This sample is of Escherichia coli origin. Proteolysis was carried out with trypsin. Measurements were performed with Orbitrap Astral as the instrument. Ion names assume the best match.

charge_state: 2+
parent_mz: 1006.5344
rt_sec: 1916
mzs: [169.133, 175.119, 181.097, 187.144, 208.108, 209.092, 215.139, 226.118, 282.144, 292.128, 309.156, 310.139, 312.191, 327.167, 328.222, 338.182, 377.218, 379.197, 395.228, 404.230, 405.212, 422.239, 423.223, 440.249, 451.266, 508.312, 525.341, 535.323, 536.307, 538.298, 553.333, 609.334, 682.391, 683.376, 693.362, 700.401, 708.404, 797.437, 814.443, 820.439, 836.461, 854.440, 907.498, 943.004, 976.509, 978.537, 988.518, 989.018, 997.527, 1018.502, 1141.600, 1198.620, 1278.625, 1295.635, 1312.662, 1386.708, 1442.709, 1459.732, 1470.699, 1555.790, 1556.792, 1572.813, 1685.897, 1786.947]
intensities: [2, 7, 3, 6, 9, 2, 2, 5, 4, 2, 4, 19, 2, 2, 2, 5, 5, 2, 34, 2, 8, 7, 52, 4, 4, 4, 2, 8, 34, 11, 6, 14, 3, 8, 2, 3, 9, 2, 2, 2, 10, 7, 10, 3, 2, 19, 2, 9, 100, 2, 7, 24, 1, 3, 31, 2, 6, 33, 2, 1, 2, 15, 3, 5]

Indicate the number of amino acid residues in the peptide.
Number of residues: 18.

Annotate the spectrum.
- 997.53: p-H2O++
- 423.22: b4-NH3
- 536.31: b5-NH3
- 1459.73: y13
- 1312.66: y12
- 1198.62: y11
- 978.54: y9
- 310.14: b3-NH3
- 1572.81: y14
- 609.33: y5
- 538.30: y4
- 836.46: y7
- 907.50: y8
- 208.11: b2-H2O
- 708.40: y6
- 535.32: b5-H2O
- 683.38: b6-NH3
- 854.44: b8-NH3
- 1141.60: y10
- 175.12: y1
- 422.24: b4-H2O
- 1442.71: y13-NH3
- 553.33: b5
- 187.14: int TL-CO
- 338.18: y2
- 1786.95: y16
- 226.12: b2
- 440.25: b4
- 309.16: b3-H2O
- 451.27: y3
- 700.40: b6
- 1295.64: y12-NH3
- 682.39: b6-H2O
- 1685.90: y15
- 312.19: int PTL
- 215.14: int TL
- 292.13: int GYA
- 525.34: a5
- 327.17: b3
- 209.09: b2-NH3
- 328.22: int TLL
- 1386.71: b13-NH3
- 814.44: b7
- 1556.79: y14-NH3 iso1
- 1555.79: y14-NH3

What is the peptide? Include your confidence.
QPTLLFNGYAAQVASLYR (99%)

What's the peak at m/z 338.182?
The m/z 338.182 peak is y2, meaning the last 2 residues (YR), charge 1+.

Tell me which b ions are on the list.
b2, b3, b4, b5, b6 and b7.

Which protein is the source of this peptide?
Protein-methionine-sulfoxide reductase catalytic subunit MsrP (msrP, P76342), residues 309 to 326.

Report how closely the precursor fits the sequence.
The mass error is +0.8 ppm, as the calculated m/z is 1006.5336.